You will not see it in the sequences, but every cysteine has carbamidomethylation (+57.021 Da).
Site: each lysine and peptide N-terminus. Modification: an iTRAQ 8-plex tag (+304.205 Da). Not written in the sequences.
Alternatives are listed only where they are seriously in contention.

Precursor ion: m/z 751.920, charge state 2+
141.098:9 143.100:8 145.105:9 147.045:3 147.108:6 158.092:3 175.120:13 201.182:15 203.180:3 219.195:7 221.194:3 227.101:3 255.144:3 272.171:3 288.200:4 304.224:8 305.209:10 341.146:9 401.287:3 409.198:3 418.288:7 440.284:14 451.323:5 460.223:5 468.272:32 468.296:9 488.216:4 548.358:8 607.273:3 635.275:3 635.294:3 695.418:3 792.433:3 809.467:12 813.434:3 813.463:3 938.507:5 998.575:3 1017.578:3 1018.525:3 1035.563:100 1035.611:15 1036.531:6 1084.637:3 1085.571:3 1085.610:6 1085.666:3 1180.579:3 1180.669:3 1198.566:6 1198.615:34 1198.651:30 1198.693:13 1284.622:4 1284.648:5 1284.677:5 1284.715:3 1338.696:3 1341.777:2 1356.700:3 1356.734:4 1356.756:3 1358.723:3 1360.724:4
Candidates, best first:
#1 YPENFFLLR: 99%
Modified residues: only the fixed ones | Chemical formula: C66[13C]7H107N16[15N]O17 | Calculated monoisotopic mass: 1501.8236 Da | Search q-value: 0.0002 | Residues the ladder does not order: none
Peak annotations:
* 158.092 = y1-17
* 175.120 = y1
* 227.101 = int. PE
* 288.200 = y2
* 341.146 = int. PEN
* 401.287 = y3
* 440.284 = a1
* 468.272 = b1
* 488.216 = int. PENF
* 548.358 = y4
* 695.418 = y5
* 792.433 = y6-17
* 809.467 = y6
* 938.507 = y7
* 1018.525 = y8-17
* 1035.563 = y8
* 1198.615 = b7-17

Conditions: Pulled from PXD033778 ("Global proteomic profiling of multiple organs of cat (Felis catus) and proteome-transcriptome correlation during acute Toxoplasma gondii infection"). The sample comes from Felis catus. Protein digestion was performed with trypsin. Analysis was carried out on TripleTOF 5600.